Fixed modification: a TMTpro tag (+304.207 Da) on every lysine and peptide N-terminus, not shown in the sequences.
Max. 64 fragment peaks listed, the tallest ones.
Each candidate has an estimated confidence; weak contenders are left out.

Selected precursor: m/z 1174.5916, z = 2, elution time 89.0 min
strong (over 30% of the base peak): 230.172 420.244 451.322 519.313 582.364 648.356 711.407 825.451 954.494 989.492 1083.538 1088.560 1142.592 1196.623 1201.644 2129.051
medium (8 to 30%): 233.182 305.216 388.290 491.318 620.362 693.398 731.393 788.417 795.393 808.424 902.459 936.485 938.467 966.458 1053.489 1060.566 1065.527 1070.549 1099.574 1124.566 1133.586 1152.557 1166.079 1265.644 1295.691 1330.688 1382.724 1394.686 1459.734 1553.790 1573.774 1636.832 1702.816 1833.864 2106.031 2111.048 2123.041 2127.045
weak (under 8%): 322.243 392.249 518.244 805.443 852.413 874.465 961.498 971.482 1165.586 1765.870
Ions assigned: intact tag (305.216); a1 (392.249); b1 (420.244); y1 (451.322); a2 (491.318); b2 (519.313); y2 (582.364); a3 (620.362); b3 (648.356); y3-H2O (693.398); y3 (711.407); b4-CH4SO (731.393); b5-CH4SO (788.417); b4 (795.393); y4-NH3 (808.424); y4 (825.451); b5 (852.413); b6-CH4SO (902.459); y5-H2O (936.485); a6 (938.467); y5 (954.494); b6 (966.458); b7-CH4SO (989.492); b7 (1053.489); y6-H2O (1065.527); y6 (1083.538); b8-CH4SO (1088.560); a8 (1124.566); precursor-CH4SO 2+ (1142.592); b8 (1152.557); precursor-H2O 2+ (1165.586); precursor-NH3 2+ (1166.079); y7 (1196.623); b9-CH4SO (1201.644); b9 (1265.644); y8 (1295.691); b10-CH4SO (1330.688); y9 (1382.724); b10 (1394.686); b11-CH4SO (1459.734); y11 (1553.790); b12-CH4SO (1573.774); y12-CH4SO (1636.832); b13-CH4SO (1702.816); y13-CH4SO (1765.870); b14-CH4SO (1833.864)
ID: DVEM[Oxidation]GNSVIEENEMK, probability 99%
Formula: C85[13C]14H164N20[15N]4O36S2
Precursor mass error: +6.6 ppm
Bonds covered: 14 of 14
Protein match: Excitatory amino acid transporter 1 (Slc1a3, P56564)
Residues: 506-520
Neutral mass: 2347.169 Da

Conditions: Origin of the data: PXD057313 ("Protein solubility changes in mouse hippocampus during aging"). This sample is of Mus musculus origin. Recorded for this sample: run type: fraction series; material: hippocampus; fraction: 14. The peptides come from proteins digested with trypsin. The mass spectrometer used was Orbitrap Exploris 480, with HCD as the fragmentation method.